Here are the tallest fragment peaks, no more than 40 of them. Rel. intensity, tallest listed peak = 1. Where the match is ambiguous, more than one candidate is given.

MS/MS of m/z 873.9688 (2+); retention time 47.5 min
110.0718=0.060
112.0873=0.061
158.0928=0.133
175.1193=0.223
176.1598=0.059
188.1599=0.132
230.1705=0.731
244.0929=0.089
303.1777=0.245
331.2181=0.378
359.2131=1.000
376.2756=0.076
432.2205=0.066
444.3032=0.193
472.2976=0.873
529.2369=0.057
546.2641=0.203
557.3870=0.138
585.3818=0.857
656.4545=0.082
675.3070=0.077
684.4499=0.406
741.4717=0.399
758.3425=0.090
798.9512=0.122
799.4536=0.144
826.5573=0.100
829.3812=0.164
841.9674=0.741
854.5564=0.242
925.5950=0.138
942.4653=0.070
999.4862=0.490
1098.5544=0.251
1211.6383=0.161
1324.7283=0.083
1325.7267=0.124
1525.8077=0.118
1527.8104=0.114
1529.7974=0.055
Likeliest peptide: (tmt)-ELLVGIAM(ox)ENEAGR (99%)
Molecular formula: C71[13C]4H128N19[15N]O25S
Matched intensity: 91%
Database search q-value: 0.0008
From protein: Activator of 90 kDa heat shock protein ATPase homolog 2 (Ahsa2, Q8N9S3)
Residues: 42-55
Taxon: Mus musculus
Neutral mass: 1745.923 Da
Order not fixed by the main ion series: A12-G13
Peak labels:
b1: 359.2131
b2: 472.2976
b3: 585.3818
p-64^2: 841.9674
whole tag: 230.1705
y10-64: 999.4862
b4: 684.4499
b5: 741.4717
a1: 331.2181
y11-64: 1098.5544
y3: 303.1777
b6: 854.5564
y1: 175.1193
y5: 546.2641
a2: 444.3032
y8-64: 829.3812
y12-64: 1211.6383
a3: 557.3870
b7: 925.5950
y1-17: 158.0928
y13-64 iso1: 1325.7267
a6: 826.5573
y7-64: 758.3425
internal EN: 244.0929
y13-64: 1324.7283
a4: 656.4545
y6: 675.3070
y9-64: 942.4653
y4: 432.2205
Imm-R-17: 112.0873
y5-17: 529.2369

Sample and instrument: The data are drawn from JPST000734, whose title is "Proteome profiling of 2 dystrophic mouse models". The analysed material came from Mus musculus. Sample details: strain: C57BL/6 background; material: tibialis anterior muscle; health: mixed: healthy and Duchenne muscular dystrophy models; time: 80 weeks of age; multiplexed genotypes: wild type, mdx, mdx52 (3 mice each); fraction: IEF fraction 30. The protease here was trypsin. The instrument was Q Exactive, and the fragmentation method was HCD.